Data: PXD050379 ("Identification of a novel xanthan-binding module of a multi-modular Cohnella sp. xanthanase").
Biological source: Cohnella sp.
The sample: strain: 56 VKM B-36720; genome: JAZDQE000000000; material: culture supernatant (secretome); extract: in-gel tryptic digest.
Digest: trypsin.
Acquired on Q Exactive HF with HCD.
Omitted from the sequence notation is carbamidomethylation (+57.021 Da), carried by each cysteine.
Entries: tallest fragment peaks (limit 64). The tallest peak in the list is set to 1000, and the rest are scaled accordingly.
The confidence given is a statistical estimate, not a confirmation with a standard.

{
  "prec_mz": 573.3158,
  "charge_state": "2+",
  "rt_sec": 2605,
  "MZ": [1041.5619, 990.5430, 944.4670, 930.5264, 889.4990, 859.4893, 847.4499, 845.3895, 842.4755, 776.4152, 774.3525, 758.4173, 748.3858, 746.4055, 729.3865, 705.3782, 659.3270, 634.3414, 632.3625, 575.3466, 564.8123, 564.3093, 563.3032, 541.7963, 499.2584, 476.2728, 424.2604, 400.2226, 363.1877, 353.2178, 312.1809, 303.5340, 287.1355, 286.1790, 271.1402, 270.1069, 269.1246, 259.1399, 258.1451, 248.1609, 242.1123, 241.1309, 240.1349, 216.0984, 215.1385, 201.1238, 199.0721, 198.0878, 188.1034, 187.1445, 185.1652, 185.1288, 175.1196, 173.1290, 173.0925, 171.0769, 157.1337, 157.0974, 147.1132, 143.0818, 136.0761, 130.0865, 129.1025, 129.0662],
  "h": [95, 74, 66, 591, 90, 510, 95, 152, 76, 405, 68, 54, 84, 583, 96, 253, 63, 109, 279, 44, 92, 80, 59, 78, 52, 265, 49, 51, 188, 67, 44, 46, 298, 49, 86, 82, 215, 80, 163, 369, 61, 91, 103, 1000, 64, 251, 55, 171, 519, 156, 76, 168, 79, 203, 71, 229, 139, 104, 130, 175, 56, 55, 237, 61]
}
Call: NTALNGVLDTK
Confidence: 0.99
Not ruled out: none
Mods: none
Chemical formula: C48H84N14O18
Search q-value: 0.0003
Observed mass: 1144.617 Da
Residues whose order the peaks leave open: N1-T2
Fragment matches:
147.1132,y1
248.1609,y2
363.1877,y3
476.2728,y4
575.3466,y5
632.3625,y6
746.4055,y7
859.4893,y8
930.5264,y9
216.0984,b2
287.1355,b3
400.2226,b4
129.1025,y1-18
130.0865,y1-17
198.0878,b2-18
199.0721,b2-17
269.1246,b3-18
270.1069,b3-17
188.1034,a2
259.1399,a3
564.3093,parent-18(2+)
157.0974,int. GV
157.1337,int. AL-28
173.0925,int. TA
185.1288,int. AL
271.1402,int. NGV
286.1790,int. TAL
564.8123,parent-18(2+) iso1